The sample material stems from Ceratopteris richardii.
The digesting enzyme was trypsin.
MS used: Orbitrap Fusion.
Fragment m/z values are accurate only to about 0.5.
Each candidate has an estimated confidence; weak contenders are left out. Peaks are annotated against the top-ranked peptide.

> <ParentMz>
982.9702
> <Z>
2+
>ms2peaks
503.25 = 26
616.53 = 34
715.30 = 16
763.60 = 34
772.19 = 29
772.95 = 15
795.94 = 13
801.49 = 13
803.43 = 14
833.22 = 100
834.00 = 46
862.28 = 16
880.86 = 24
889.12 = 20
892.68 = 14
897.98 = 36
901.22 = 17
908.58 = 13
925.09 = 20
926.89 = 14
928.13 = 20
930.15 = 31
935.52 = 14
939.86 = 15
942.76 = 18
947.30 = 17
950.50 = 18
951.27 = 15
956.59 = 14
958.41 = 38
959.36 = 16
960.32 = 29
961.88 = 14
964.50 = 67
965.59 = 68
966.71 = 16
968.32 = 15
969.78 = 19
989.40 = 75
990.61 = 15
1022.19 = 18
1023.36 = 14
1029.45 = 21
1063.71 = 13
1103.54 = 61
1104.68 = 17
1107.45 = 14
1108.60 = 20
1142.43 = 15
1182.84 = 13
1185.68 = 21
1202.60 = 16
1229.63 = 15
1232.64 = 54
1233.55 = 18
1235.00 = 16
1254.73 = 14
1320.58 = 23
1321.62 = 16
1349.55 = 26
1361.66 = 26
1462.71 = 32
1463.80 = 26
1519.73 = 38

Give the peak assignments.
763.60 = y6, 989.40 = y8 +PE, 1103.54 = y9 +N, 1232.64 = y10 +E, 1361.66 = y11 +E, 1462.71 = y12 +T, 1519.73 = y13 +G, 897.98 = y15²⁺ +FQ, 862.28 = b8, 1202.60 = b11 +NPE, 1349.55 = b12 +F, 715.30 = b7-H2O, 958.41 = b9-H2O, 503.25 = y4 or b5, 616.53 = y5 or y10²⁺, 959.36 = b9-H2O M+1, 1104.68 = y9 M+1, 1233.55 = y10 M+1, 1463.80 = y12 M+1

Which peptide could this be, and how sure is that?
GIFQGTEENPEFLNDVR
Estimated probability: 0.99
Other candidates: none

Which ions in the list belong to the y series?
y6, y8, y9, y10, y11, y12, y13 and y15.

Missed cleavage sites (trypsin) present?
Missed cleavages: none.

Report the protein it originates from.
Rhodanese domain-containing protein (KP509_11G085200, A0A8T2U0A0), residues 140 to 156.

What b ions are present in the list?
b8, b11 and b12.